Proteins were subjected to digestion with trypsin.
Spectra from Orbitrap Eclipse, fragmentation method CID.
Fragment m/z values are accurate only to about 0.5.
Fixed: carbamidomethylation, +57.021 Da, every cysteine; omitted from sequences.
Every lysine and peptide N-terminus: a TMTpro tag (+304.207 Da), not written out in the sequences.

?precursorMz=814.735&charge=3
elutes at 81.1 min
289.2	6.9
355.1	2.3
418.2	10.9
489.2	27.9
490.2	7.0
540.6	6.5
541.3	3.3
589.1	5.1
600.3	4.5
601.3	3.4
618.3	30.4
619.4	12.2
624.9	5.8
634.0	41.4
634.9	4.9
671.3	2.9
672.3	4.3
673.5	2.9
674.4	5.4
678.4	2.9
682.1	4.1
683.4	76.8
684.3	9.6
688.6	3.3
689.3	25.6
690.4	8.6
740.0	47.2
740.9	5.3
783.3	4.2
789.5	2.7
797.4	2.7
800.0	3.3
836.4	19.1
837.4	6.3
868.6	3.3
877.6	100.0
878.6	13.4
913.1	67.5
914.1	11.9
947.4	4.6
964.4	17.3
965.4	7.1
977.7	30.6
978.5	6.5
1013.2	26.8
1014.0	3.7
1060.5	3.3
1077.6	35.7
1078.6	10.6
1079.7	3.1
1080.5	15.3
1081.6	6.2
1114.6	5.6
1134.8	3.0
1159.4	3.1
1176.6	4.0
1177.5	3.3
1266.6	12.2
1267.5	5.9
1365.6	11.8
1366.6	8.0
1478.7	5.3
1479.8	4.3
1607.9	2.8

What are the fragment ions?
289.2 (y2+), 418.2 (y3+), 489.2 (y4+), 618.3 (y5+), 689.3 (y6+), 836.4 (y7+), 964.4 (y8+), 1176.6 (y10+), 589.1 (y10++), 682.1 (y11++), 678.4 (b4+), 1080.5 (b8+), 1266.6 (b9+), 634.0 (b9++), 1365.6 (b10+), 683.4 (b10++), 1478.7 (b11+), 740.0 (b11++), 877.6 (b13++), 913.1 (b14++), 977.7 (b15++), 1013.2 (b16++), 1134.8 (b18++), 600.3 (y5-H2O+), 671.3 (y6-H2O+), 672.3 (y6-NH3+), 947.4 (y8-NH3+), 1060.5 (y9-NH3+), 789.5 (b5-H2O+), 624.9 (b9-H2O++), 674.4 (b10-H2O++), 868.6 (b13-H2O++), 1077.6 (b17++ or y9+), 490.2 (y4+ isotope), 619.4 (y5+ isotope), 690.4 (y6+ isotope), 837.4 (y7+ isotope), 965.4 (y8+ isotope), 1081.6 (b8+ isotope), 1177.5 (y10+ isotope), 1267.5 (b9+ isotope), 1366.6 (b10+ isotope), 1479.8 (b11+ isotope)

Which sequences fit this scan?
* QSSAESDAWVLQFAEAENR, probability 0.99

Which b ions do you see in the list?
b4, b8, b9, b10, b11, b13, b14, b15, b16 and b18.

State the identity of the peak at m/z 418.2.
Peak m/z 418.2 -> y3+: the last 3 residues (ENR), charge 1+.

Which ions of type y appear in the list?
y2, y3, y4, y5, y6, y7, y8, y10 and y11.